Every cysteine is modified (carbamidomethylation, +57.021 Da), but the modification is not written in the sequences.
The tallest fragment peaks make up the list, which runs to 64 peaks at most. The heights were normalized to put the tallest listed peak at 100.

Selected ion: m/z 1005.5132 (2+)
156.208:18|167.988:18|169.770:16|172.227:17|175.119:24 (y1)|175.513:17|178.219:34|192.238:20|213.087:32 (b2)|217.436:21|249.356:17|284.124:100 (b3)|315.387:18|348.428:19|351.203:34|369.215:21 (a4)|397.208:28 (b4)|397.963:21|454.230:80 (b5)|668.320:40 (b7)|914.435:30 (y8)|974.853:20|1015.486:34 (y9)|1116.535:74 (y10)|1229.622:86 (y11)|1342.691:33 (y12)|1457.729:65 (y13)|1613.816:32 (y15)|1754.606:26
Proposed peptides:
#1 [Delta:H(2)C(2)]-ADALGVDIITTSLGYFGDR: 90%
Bonds covered: 11 of 18
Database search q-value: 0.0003
Organism: Flavobacterium johnsoniae
Measured neutral mass: 2009.012 Da

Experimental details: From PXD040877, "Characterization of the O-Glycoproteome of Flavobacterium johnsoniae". Sample species: Flavobacterium johnsoniae UW101. Sample details: strain: UW101; extract: SDS-PAGE gel bands, trypsin digest. Digest: trypsin. For these measurements the instrument was Orbitrap Fusion Lumos.